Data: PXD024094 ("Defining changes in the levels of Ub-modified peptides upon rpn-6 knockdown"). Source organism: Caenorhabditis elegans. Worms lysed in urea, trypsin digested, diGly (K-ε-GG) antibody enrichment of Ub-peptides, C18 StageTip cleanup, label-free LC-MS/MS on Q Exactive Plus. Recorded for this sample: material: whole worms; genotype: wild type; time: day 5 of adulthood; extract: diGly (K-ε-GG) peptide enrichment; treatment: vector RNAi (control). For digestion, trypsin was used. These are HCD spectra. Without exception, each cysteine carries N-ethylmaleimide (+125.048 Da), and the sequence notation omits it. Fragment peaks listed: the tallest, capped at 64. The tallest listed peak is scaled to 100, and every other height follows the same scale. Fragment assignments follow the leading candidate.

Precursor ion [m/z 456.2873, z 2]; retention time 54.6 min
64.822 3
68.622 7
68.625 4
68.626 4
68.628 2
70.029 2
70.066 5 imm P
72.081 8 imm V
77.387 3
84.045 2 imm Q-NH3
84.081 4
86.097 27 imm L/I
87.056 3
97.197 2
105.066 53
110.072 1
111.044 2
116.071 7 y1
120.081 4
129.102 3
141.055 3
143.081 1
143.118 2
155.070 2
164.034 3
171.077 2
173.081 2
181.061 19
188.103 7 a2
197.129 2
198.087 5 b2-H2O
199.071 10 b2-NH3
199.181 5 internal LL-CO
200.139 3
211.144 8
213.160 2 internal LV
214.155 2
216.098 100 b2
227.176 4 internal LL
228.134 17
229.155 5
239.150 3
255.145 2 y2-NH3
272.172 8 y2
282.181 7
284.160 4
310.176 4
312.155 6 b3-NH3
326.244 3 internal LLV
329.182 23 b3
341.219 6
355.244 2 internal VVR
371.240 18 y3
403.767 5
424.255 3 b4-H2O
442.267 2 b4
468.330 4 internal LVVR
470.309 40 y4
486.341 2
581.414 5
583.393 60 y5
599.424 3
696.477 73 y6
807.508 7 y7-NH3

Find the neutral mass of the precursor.
It is 910.560 Da, since (m/z − 1.00728) × 2 gives that value.

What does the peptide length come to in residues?
Length: 8 residues.

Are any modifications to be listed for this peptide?
No.

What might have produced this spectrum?
SQLLVVRP
Conf.: 99%
Other possibilities: -